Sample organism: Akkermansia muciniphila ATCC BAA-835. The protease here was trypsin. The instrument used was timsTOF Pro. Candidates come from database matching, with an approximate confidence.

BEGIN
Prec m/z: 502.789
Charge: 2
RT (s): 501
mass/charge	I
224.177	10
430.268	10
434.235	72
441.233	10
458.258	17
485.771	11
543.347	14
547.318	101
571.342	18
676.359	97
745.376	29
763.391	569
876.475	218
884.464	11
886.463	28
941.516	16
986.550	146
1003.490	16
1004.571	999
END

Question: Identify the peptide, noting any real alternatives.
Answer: KLSEIASTR
Certainty: confident, 99%
Other contenders: none found

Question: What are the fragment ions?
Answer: 1004.571: prec, 763.391: y7, 876.475: y8, 547.318: y5, 676.359: y6, 434.235: y4, 745.376: y7-H2O, 571.342: b5, 458.258: b4, 543.347: a5, 224.177: b2-H2O, 441.233: b4-NH3